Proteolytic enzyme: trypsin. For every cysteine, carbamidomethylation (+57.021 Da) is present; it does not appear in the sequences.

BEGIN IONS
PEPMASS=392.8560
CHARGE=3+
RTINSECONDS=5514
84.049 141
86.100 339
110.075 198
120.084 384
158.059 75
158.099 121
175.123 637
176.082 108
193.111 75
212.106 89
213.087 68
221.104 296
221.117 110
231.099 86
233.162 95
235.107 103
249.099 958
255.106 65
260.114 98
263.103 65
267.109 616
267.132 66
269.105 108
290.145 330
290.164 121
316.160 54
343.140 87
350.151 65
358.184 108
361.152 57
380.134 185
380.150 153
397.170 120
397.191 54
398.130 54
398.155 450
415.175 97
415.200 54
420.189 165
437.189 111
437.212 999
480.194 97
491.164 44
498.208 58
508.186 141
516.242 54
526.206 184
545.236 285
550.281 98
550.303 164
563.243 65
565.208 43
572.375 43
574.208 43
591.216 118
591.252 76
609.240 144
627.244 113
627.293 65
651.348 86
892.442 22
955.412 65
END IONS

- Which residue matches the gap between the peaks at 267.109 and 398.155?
  gap=131.046; residue=methionine (M); residue mass=131.040

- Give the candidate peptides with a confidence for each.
  EHMQTLFDR
Conf.: 0.99
Alternative assignments: none

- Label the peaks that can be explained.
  {"internal FD-CO": 235.107, "b2-H2O": 249.099, "internal FD": 263.103, "b2": 267.109, "internal HM": 269.105, "y2": 290.145, "internal MQT": 361.152, "b3-H2O": 380.134, "b3": 398.155, "y3-NH3": 420.189, "y3": 437.212, "b4": 526.206, "y4": 550.303, "b5-H2O": 609.240, "b5": 627.244, "y5": 651.348, "y7-H2O": 892.442}